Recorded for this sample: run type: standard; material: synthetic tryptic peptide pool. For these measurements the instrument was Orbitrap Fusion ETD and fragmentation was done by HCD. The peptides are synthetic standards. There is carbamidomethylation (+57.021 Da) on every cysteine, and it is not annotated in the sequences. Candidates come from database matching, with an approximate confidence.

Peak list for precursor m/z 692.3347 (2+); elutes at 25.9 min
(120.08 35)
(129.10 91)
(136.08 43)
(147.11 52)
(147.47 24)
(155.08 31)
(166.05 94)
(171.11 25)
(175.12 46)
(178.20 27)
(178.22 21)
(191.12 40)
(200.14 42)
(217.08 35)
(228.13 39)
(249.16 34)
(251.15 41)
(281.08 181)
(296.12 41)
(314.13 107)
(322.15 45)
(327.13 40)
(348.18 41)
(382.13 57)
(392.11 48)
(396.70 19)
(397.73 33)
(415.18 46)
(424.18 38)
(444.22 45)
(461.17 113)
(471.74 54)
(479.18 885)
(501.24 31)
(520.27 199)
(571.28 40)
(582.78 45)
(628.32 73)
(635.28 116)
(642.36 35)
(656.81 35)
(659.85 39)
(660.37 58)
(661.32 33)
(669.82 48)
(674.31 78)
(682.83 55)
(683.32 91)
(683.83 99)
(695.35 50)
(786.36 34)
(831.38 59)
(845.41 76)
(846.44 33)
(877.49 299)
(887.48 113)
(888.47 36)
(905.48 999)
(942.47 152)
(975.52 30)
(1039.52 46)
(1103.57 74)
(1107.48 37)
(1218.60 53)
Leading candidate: EGTRGPPPLPTDM(+15.99) (very high)
Modified residues: oxidation on M13
Chemical formula: C58H94N16O21S
Calculated mass: 1382.6500 Da
Bonds covered: 9 of 12
Order not shown by the fragments: E1-R4
Fragment ions: 905.48 [b9], 479.18 [y4], 877.49 [a9], 281.08 [y2], 461.17 [y4-H2O], 887.48 [b9-H2O], 314.13 [internal-PTD], 683.83 [p-H2O²⁺ iso1], 166.05 [y1], 683.32 [p-H2O²⁺], 1103.57 [b11], 382.13 [y3], 1218.60 [b12], 695.35 [b7], 415.18 [y4-CH4SO], 444.22 [b4], 296.12 [internal-PTD-H2O], 348.18 [b7²⁺], 888.47 [b9-NH3], 217.08 [y2-CH4SO], 786.36 [y7], 155.08 [internal-GP], 501.24 [b5], 396.70 [b8²⁺]